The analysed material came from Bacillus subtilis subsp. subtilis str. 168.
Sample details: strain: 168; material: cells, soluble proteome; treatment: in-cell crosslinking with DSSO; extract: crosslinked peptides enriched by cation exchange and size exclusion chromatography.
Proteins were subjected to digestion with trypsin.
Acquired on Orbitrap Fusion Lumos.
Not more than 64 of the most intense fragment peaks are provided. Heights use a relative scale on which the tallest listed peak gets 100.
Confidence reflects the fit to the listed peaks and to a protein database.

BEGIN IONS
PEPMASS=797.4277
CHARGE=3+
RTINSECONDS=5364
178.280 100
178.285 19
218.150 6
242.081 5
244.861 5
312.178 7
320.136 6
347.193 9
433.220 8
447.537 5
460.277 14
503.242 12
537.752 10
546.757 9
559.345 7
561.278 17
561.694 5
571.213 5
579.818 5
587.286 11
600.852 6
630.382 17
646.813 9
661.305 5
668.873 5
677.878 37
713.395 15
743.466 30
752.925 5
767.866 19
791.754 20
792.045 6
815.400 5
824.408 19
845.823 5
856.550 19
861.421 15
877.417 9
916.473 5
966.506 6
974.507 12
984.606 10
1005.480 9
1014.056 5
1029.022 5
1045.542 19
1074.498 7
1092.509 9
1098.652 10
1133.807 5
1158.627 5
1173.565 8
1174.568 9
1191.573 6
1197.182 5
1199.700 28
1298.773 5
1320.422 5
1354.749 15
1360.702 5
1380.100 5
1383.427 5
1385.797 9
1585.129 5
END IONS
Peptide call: [Gln->pyro-Glu]-QHALQSTQQSVTNQILAVLEAK
Reliability: 0.99
Alternative assignments: none
Precursor mass error: +0.5 ppm | Bonds covered: 16 of 21 | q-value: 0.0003 | Protein: DNA polymerase III subunit delta' (holB, P37540) | Residues: 285-306 | Taxon: Bacillus subtilis | Residues the ladder does not order: Q1-A3, S6-Q8, A21-K22
Annotated peaks: 218.150 = y2; 320.136 = b3; 347.193 = y3; 433.220 = b4; 460.277 = y4; 503.242 = b9²⁺; 537.752 = b10-H2O²⁺; 546.757 = b10²⁺; 559.345 = y5; 561.278 = b5; 587.286 = b11-H2O²⁺; 630.382 = y6; 646.813 = b12²⁺; 743.466 = y7; 767.866 = b14²⁺; 791.754 = precursor-NH3³⁺; 815.400 = b15-H2O²⁺; 824.408 = b15²⁺; 856.550 = y8; 877.417 = b8; 916.473 = b17²⁺; 984.606 = y9; 1005.480 = b9; 1074.498 = b10-H2O; 1092.509 = b10; 1098.652 = y10; 1173.565 = b11-H2O; 1174.568 = b11-H2O isotope; 1191.573 = b11; 1199.700 = y11; 1298.773 = y12; 1385.797 = y13